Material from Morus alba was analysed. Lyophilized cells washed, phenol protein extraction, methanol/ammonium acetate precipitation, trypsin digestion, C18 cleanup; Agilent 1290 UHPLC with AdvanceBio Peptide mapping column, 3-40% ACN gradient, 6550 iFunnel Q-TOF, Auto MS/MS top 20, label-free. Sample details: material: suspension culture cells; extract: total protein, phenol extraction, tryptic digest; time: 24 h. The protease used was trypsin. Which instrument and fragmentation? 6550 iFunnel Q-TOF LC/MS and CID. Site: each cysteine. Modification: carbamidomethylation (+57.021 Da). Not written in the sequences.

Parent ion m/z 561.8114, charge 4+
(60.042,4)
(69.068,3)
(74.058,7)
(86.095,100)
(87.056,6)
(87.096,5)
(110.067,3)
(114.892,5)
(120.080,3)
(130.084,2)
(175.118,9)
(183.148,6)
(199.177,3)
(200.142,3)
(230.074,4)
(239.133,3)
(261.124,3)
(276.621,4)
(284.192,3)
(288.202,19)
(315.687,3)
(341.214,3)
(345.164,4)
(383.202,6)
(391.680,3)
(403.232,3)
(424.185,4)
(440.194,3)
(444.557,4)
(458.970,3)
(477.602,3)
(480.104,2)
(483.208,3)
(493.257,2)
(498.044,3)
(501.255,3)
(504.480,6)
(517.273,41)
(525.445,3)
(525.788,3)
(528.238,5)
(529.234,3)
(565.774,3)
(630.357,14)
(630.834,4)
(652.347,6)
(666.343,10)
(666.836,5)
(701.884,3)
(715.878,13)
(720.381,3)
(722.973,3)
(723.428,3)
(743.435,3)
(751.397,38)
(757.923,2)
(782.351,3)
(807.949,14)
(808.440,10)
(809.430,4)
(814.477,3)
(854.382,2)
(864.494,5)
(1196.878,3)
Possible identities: {"SAGHAQFTPLHLAVALINDLR": "highly likely"}
Modifications: none; Elemental formula: C101H162N30O28; Calculated mass: 2243.2175 Da; Intensity explained: 64%; Bonds covered: 9 of 20; From protein: Chaperone protein (L484_004713, W9RSC3); Location: 23-43; Neutral mass: 2243.216 Da; Peptide ends: one end was not made by the enzyme; Stretches of unproven order: S1-L12
Annotation: y1 (175.118); y2 (288.202); y3 (403.232); y4 (517.273); y5 (630.357); y5^2+ (315.687); y6 (743.435); y7 (814.477); b12^2+ (630.834); b13^2+ (666.343); b14^2+ (715.878); b15^2+ (751.397); b16^2+ (807.949); b17^2+ (864.494); b8-18 (782.351); b8-18^2+ (391.680); b11-17^2+ (565.774); imm L/I (86.095); imm N (87.056); imm F (120.080)